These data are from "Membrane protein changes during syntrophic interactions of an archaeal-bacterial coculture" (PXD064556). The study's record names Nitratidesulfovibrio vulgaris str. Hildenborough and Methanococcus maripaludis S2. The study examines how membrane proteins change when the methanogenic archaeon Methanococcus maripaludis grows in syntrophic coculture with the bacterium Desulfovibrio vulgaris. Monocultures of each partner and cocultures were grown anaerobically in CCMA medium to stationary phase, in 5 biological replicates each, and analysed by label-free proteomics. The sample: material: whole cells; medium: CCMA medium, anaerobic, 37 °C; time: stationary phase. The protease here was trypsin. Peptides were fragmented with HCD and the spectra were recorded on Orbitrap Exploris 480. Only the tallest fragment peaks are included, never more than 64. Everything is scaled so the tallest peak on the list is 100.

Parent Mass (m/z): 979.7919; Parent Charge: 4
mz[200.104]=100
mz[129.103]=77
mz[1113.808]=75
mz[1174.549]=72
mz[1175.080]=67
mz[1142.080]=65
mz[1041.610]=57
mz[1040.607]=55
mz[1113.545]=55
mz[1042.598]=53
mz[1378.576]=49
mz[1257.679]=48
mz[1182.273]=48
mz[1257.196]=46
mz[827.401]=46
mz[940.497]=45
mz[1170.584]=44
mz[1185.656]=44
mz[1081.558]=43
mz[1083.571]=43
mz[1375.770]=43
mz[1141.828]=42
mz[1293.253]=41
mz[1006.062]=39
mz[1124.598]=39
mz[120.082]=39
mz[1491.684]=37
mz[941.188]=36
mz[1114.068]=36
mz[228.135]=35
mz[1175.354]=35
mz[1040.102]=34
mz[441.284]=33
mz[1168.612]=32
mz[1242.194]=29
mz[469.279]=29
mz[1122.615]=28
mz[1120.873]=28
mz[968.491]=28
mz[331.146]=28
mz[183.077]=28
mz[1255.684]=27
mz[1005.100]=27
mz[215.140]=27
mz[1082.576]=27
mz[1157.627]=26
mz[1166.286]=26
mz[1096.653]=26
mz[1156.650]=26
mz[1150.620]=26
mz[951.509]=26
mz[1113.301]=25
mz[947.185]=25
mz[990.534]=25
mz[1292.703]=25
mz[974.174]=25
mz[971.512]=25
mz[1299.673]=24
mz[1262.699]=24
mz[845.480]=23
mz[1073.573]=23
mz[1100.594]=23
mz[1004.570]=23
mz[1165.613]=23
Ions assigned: 120.082: immonium F | 845.480: y7 | 951.509: y36 4+ | 1040.102: y19 2+ | 1040.607: y19 2+ isotope | 1041.610: y9 | 1096.653: y20 2+ | 1156.650: y10 | 1255.684: y11
Top candidate: ISGAVGTYAFLSPEMEAIALDLIGLKVDPVSTQIIQR
Confidence: weak
Close rivals: n/a